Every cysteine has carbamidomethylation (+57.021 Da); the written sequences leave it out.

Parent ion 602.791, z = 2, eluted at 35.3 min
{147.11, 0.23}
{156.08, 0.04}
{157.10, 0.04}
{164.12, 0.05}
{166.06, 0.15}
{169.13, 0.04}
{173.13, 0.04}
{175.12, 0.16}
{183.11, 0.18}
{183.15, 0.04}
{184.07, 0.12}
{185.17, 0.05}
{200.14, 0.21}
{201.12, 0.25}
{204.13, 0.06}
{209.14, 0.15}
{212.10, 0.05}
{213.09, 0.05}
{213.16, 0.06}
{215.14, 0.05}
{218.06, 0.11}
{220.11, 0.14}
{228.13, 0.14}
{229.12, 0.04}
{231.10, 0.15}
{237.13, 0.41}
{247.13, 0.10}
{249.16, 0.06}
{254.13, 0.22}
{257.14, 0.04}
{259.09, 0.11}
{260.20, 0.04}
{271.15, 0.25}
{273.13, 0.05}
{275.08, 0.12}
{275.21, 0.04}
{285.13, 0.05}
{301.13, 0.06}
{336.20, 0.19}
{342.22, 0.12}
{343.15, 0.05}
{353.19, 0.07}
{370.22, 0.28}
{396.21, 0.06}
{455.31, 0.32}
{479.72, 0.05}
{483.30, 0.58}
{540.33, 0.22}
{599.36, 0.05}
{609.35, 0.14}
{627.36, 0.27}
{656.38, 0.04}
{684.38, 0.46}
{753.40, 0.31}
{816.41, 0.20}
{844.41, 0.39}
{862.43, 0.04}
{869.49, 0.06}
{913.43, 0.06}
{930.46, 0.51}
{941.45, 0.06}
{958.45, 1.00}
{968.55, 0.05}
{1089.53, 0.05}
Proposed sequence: NRVIGSGCNLD
Confidence: firm
Other contenders: none close
PTMs: only the fixed ones; Chemical formula: C47H81N17O18S; Calculated monoisotopic mass: 1203.5666 Da; Cleavages seen: 8 of 10; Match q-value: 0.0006; Precursor neutral mass: 1203.567 Da; Termini: one end was not made by the enzyme; Order not shown by the fragments: N1-R2, L10-D11
Peak labels:
int VI-CO 185.17
int NL-CO 200.14
int VI 213.16
int GC 218.06
int NL 228.13
y2-H2O 229.12
y2 247.13
b2-NH3 254.13
b2 271.15
int CN 275.08
a3 342.22
b3-NH3 353.19
b3 370.22
a4 455.31
b9++ 479.72
b4 483.30
b5 540.33
a6 599.36
b6-H2O 609.35
b6 627.36
a7 656.38
b7 684.38
a8 816.41
b8 844.41
a9 930.46
b9 958.45

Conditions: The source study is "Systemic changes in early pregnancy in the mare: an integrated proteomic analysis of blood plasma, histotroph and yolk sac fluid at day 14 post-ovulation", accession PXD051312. Sample species: Equus caballus. Proteins were subjected to digestion with trypsin. The experiment used HCD for fragmentation.